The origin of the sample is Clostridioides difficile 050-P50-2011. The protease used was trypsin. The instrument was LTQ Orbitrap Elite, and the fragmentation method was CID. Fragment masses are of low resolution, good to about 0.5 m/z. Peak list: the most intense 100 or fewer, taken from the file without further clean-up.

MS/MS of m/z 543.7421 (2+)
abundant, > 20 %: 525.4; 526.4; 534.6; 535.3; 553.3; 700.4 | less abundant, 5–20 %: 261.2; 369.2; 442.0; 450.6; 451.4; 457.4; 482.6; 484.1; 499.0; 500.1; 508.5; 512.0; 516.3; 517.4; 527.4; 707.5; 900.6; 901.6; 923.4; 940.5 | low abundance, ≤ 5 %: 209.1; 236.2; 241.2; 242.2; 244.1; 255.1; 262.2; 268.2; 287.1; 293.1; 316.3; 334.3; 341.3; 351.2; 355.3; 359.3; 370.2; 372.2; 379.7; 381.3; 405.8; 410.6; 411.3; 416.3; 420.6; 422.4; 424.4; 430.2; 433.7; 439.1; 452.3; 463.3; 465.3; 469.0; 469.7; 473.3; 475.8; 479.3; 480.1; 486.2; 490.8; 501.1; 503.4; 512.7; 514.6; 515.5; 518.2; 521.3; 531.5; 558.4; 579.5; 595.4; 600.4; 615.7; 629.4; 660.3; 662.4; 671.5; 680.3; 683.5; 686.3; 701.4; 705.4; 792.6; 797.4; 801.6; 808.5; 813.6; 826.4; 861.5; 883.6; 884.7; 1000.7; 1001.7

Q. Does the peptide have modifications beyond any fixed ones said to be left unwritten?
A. Yes, the peptide carries oxidation on M5.

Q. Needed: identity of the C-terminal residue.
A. Lysine (K)

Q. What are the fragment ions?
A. 261.2: y2; 553.3: y4; 700.4: y5; 900.6: y7; 450.6: y7²⁺; 508.5: y8²⁺; 826.4: b7; 940.5: b8; 442.0: y7-H2O²⁺; 516.3: b5-H2O; 923.4: b8-NH3; 534.6: prec-H2O²⁺; 701.4: y5+i; 901.6: y7+i

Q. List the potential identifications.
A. ADSLM(+15.99)YENK 0.99

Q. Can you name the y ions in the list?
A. y2, y4, y5, y7 and y8.

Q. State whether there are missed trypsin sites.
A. No.